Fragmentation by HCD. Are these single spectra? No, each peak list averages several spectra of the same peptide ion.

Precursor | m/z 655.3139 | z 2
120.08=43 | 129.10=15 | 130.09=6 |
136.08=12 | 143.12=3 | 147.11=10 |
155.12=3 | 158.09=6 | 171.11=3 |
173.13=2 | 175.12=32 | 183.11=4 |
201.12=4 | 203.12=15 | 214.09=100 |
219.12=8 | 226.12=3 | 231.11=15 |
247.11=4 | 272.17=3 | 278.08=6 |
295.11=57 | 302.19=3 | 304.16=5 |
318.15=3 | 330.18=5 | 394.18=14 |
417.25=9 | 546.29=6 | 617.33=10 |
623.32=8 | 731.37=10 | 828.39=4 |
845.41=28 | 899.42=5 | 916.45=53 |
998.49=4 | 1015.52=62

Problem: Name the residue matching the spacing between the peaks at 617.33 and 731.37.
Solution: That is a gap of 114.04, so it matches asparagine (N) (residue mass 114.04).

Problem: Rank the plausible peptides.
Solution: FM[Oxidation]VANNAELER, very high, 99%

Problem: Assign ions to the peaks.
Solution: {"y9": 1015.52, "b2": 295.11, "y8": 916.45, "immonium F": 120.08, "y1": 175.12, "y7": 845.41, "b2-64": 231.11, "b3": 394.18, "y6": 731.37, "y5": 617.33, "y3": 417.25, "precursor-64^2+": 623.32, "M[Oxidation]V-28 internal": 219.12, "y4": 546.29, "y1-17": 158.09, "b3-64": 330.18, "y2": 304.16, "y8-17": 899.42, "M[Oxidation]V internal": 247.11, "y7-17": 828.39, "y9-17": 998.49, "VA internal": 171.11, "VA-28 internal": 143.12, "M[Oxidation]VA internal": 318.15}

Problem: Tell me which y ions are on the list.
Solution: y1, y2, y3, y4, y5, y6, y7, y8 and y9.

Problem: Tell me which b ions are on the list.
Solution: b2 and b3.